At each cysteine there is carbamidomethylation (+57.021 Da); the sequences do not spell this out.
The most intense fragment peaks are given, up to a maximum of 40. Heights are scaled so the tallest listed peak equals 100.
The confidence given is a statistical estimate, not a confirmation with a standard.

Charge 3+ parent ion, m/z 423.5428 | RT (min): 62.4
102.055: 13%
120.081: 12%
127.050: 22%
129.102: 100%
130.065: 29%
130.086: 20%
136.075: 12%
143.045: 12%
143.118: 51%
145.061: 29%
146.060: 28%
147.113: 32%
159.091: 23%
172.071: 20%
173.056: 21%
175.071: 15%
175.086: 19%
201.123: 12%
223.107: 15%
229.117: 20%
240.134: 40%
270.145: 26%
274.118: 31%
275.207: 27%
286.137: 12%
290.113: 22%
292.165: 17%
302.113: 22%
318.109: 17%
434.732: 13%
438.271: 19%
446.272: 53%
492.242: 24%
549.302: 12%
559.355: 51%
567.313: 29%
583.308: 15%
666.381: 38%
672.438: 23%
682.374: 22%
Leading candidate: DGIDW(ox)VEYKK 0.75
Precursor neutral mass: 1267.607 Da
Interpreted peaks:
102.055	imm E
129.102	y1-H2O
130.086	y1-NH3
136.075	imm Y
145.061	a2
147.113	y1
159.091	imm W
173.056	b2
275.207	y2
286.137	b3
434.732	y6++
438.271	y3
492.242	y7++
549.302	y4-H2O
567.313	y4
666.381	y5

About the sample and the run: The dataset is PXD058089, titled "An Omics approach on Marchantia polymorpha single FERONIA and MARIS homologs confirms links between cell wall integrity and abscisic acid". The biological material was derived from Marchantia polymorpha. Enzyme: trypsin. For these measurements the instrument was Q Exactive Plus and fragmentation was done by HCD.